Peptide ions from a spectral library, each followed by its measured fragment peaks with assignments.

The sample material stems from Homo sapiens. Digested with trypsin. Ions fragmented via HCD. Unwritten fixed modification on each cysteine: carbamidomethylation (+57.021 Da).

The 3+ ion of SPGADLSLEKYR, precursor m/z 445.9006
416.890:100[y(11)³⁺] 576.306:76[y(10)²⁺] 316.184:58 157.097:41[a(2)] 795.438:33[y(6)] 595.320:29[y(4)] 428.309:27 315.180:26 129.102:26 120.081:26
244.093:19[int(GAD)] 466.278:19[y(3)] 512.278:18[y(8)²⁺] 547.796:18[y(9)²⁺] 133.086:18 624.830:16[y(11)²⁺] 708.406:16[y(5)] 454.764:15[y(7)²⁺] 175.119:15[y(1)] 427.258:14
185.092:14[b(2)] 398.223:13[y(6)²⁺] 136.076:12[imm(Y)] 338.183:12[y(2)] 147.113:11 201.123:11[int(LS)] 385.920:10 415.193:9 341.145:9[int(PGAD)] 173.129:8[int(LS-CO)]
102.056:8[imm(E)] 103.040:8 177.113:8 283.144:8 215.140:7 581.295:7[b(11)²⁺] 632.372:7 130.087:7 439.899:6[prec-H2O³⁺] 165.091:6
Assignment confidence: 0.99

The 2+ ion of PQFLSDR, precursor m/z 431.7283
637.335:100[y(5)] 226.120:41[b(2)] 765.395:39[y(6)] 175.120:27[y(1)] 748.367:25[y(6)-NH3] 490.265:23[y(4)] 115.088:20 198.125:15[a(2)] 377.181:14[y(3)] 374.195:13[y(6)-H2O²⁺]
423.216:10[prec-NH3²⁺] 373.190:7[b(3)] 210.952:7 361.029:7 208.955:6 747.383:6[y(6)-H2O] 360.153:5[y(3)-NH3] 273.122:4[y(2)-NH3] 620.316:2 158.094:2[y(1)-NH3]
231.115:2 362.028:2 120.082:2[imm(F)] 169.135:2 129.103:1 844.326:1 359.165:1 290.148:1[y(2)] 129.067:1 217.139:1
276.139:1[int(QF)] 301.117:1 261.163:1[int(FL)] 444.288:1 344.982:1 471.047:1 254.817:1 147.114:1 342.142:1 209.094:1[b(2)-NH3]
Assignment confidence: 0.99

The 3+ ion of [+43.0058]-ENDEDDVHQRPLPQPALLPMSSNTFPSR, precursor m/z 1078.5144
1123.520:100[y(10)] 1517.777:24[y(14)] 1236.604:18[y(11)] 1187.624:16[y(21)²⁺] 282.181:16[int(PAL)] 673.209:13 544.167:13 1237.634:12 943.426:10[b(16)²⁺ iso1] 934.917:10[b(16)-NH3²⁺ iso1]
1349.686:10[y(12)] 1119.100:10[y(20)²⁺] 1060.526:10 226.119:9[int(PQ)] 895.428:9[y(8)] 173.056:9[b(1)] 858.883:8[b(14)²⁺] 1055.066:8[y(19)²⁺] 999.468:8[b(17)²⁺] 942.929:7[b(16)²⁺]
991.453:7 850.872:7[b(14)-NH3²⁺ iso1] 934.418:7[b(16)-NH3²⁺] 359.204:7[y(3)] 589.174:7 837.382:7 1491.641:6[b(12)] 1026.469:6[y(9)] 1238.161:6 562.264:6[y(10)²⁺]
516.174:6 1417.214:6 407.264:6 1294.671:6[y(23)²⁺] 169.097:6[int(PA)] 884.424:6 1014.563:6 1352.194:5[y(24)²⁺] 808.393:5[y(7)] 850.370:5[b(14)-NH3²⁺]
Assignment confidence: 0.99